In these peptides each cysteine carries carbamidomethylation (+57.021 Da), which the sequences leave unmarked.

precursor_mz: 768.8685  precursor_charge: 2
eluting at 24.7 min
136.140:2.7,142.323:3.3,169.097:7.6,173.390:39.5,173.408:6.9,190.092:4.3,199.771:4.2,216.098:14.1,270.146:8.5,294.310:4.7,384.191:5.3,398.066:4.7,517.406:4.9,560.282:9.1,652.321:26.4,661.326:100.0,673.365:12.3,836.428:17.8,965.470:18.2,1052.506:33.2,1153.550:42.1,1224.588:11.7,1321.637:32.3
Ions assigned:
mz,ion
169.097,PA internal
216.098,b2
270.146,PAT internal
384.191,b4
560.282,y4
652.321,y11-H2O++
661.326,y11++
673.365,y5
836.428,y6
965.470,y7
1052.506,y8
1153.550,y9
1224.588,y10
1321.637,y11
Call: TNPATSEYLQQER [0.99]
Molecular formula: C64H101N19O25
Theoretical neutral mass: 1535.7216 Da
Matched intensity: 82%
Bond coverage: 8 of 12
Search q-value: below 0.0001
Precursor neutral mass: 1535.722 Da
Peptide ends: one end was not made by the enzyme
Order taken from the database: T1-N2, Q10-R13

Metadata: Species: Ferrimicrobium acidiphilum DSM 19497. Experimental condition: run type: fraction series; strain: DSM 19497; material: cells; fraction: basic reverse phase fraction 04. The proteins had been digested by trypsin. Fragmentation was carried out by HCD, with Orbitrap Fusion as the instrument.